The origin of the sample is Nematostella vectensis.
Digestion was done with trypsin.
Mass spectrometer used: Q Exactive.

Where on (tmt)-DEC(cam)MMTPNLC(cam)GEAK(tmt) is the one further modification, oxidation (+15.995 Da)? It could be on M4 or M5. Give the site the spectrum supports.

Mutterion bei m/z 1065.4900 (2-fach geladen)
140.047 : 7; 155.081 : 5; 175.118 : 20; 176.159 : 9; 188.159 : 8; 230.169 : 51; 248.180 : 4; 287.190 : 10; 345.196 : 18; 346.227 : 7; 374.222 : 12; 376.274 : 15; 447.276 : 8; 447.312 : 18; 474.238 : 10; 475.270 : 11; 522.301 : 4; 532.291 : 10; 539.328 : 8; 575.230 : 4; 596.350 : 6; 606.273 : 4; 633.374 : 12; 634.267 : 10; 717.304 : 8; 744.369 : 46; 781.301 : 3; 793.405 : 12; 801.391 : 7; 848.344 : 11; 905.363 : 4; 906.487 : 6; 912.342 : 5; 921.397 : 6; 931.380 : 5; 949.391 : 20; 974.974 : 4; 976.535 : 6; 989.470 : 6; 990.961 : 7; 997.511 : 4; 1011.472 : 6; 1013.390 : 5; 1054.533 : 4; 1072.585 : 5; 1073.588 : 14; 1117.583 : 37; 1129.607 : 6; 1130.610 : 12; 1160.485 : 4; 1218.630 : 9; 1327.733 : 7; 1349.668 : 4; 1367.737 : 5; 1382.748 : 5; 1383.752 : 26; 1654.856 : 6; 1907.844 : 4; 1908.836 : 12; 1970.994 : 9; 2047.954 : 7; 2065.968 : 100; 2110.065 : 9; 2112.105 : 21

M4 is the site: (tmt)-DEC(cam)M(ox)MTPNLC(cam)GEAK(tmt). The ion evidence from b(4) at 781.301 and y(10) at 1349.668 matches a modified M4 and not a modification on M5.

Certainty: firm
Fragment ions: {"230.169": "cleaved tag", "1117.583": "y(8)", "949.391": "b(6)-CH4SO", "447.312": "y(2)", "345.196": "b(1)", "376.274": "y(1)", "633.374": "y(4)", "793.405": "y(5)", "848.344": "b(5)-CH4SO", "474.238": "b(2)", "634.267": "b(3)", "1218.630": "y(9)", "717.304": "b(4)-CH4SO", "906.487": "y(6)", "1013.390": "b(6)", "912.342": "b(5)", "606.273": "a(3)", "1349.668": "y(10)", "1160.485": "b(8)-CH4SO", "781.301": "b(4)"}